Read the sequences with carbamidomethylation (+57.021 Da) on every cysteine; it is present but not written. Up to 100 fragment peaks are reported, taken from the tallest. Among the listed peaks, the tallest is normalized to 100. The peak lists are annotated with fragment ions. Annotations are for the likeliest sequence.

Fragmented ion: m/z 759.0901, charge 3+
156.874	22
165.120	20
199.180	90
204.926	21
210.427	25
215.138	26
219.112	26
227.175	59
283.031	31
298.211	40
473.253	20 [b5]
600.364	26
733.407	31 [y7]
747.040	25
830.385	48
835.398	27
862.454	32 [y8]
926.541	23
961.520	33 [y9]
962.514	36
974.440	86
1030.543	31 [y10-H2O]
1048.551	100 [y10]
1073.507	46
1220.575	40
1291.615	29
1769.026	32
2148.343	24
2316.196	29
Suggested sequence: KVGGMTKPTTLISVEGDTVTLK
Probability: 60%
Close rivals: something else 40%
Probable co-eluting peptide: IIAFVGSPVEDNEK (2+, m/z 759.39): b2 227.175, b3 298.211, y7 830.385, y9 974.440, y10 1073.507, y11 1220.575, y12 1291.615

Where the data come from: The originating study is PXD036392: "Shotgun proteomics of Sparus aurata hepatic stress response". Taxonomy: Sparus aurata. Conditions of this sample: material: liver; trial: hypoxia; time: 48 h. The proteins were cleaved with trypsin. Source instrument: Q Exactive.